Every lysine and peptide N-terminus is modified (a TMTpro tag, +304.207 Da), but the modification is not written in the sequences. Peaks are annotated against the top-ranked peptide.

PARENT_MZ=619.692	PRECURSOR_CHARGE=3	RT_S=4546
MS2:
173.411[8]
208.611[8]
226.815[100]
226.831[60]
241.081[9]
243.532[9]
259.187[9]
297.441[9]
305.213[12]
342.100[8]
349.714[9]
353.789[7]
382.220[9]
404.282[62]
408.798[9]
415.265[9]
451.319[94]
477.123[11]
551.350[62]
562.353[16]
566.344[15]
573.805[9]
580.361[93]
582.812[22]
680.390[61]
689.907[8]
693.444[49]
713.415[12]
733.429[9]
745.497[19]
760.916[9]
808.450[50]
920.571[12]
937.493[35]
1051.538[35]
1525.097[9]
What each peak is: y1 +K 451.319, y2 +Q(+0.98) 580.361, y3 +L 693.444, y5 +NL 920.571, b1 +V 404.282, b2 +F 551.350, b3 +E 680.390, b4 +Q 808.450, b5 +E 937.493, b6 +N 1051.538, y2-H2O 562.353, tag ion 305.213
Leading candidate: VFEQENLLQ(+0.98)K
Confidence: high, 99%
Mods: deamidation on Q9
Chemical formula: C72[13C]14H139N15[15N]4O25
Precursor neutral mass: 1856.054 Da
Stretches of unproven order: none

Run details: Proteolysis: trypsin. MS used: Orbitrap Fusion Lumos.